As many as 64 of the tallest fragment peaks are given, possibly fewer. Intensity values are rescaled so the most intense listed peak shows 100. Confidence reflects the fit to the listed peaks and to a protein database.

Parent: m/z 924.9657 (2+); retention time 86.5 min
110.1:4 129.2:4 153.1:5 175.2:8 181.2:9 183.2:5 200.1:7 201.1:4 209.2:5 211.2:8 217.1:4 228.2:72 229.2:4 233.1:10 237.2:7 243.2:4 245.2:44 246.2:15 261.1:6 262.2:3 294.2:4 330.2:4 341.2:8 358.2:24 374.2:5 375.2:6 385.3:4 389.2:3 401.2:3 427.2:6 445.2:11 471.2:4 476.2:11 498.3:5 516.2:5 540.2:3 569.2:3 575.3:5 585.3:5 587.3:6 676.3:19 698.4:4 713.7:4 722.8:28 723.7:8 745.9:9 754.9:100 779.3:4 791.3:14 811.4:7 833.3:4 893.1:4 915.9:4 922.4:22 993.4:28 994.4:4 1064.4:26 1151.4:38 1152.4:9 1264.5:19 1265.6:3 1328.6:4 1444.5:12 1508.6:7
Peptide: LNIPM[+15.9949]LSAAMDTVTEAR 99%
Modified residues: oxidation on M5
Molecular formula: C77H133N21O27S2
Theoretical neutral mass: 1847.9121 Da
Precursor mass error: +2.6 ppm
Explained intensity: 66%
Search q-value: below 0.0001
Precursor neutral mass: 1847.917 Da
Peak labels:
175.2	y1
200.1	a2
211.2	b2-NH3
228.2	b2
246.2	y2
341.2	b3
358.2	y3-NH3
375.2	y3
476.2	y4
575.3	y5
585.3	b5
676.3	y6
698.4	b6
745.9	y14-H2O++
754.9	y14++
791.3	y7
811.4	y15++
915.9	p-H2O++
922.4	y8
993.4	y9
994.4	y9 iso1
1064.4	y10
1151.4	y11
1152.4	y11 iso1
1264.5	y12
1265.6	y12 iso1
1508.6	y14

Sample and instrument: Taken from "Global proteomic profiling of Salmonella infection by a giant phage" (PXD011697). Source organism: Salmonella phage SPN3US. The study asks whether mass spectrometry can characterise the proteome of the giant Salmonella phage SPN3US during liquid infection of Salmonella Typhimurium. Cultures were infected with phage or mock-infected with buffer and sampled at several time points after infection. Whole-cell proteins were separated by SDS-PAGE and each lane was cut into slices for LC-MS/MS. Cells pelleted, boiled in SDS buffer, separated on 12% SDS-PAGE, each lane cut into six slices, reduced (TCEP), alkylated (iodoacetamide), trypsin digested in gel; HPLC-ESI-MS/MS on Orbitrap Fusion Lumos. Proteolysis: trypsin. The instrument in this experiment was Orbitrap Fusion Lumos. MS2 resolution: low (0.5 m/z tolerance).